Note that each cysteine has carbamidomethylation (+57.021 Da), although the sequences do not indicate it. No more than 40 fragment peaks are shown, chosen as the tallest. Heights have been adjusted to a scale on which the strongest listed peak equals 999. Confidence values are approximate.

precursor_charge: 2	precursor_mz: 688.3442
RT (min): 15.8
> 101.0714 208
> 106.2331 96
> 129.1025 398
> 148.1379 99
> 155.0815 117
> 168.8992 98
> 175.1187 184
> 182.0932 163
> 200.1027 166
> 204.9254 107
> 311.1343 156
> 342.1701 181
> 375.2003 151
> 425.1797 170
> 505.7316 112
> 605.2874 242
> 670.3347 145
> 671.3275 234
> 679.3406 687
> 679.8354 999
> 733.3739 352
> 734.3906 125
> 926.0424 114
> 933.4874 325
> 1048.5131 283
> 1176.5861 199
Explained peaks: 101.0714 a1; 175.1187 y1; 182.0932 b2-H2O; 200.1027 b2; 311.1343 b3-NH3; 375.2003 y3; 425.1797 b4-H2O; 605.2874 y5; 679.3406 prec-H2O^2+; 679.8354 prec-NH3^2+; 733.3739 y6; 933.4874 y8; 1048.5131 y9; 1176.5861 y10
Rank 1: QAQDSIKTEAER
Assignment confidence: 99%
Formula: C55H94N18O23
Error: -0.1 ppm
Matched intensity: 70%
Bond coverage: 7 of 11
Taxon: Anaerostipes caccae
Precursor neutral mass: 1374.674 Da
Residues whose order the peaks leave open: Q1-A2, S5-I6, T8-E9, A10-E11

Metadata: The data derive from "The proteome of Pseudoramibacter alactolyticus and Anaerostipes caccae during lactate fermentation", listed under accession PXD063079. Organisms in this study: Anaerostipes caccae and Pseudoramibacter alactolyticus. Sample details: material: cells; time: mid-exponential phase. Proteins were digested with trypsin. Data were collected with HCD fragmentation on Q Exactive.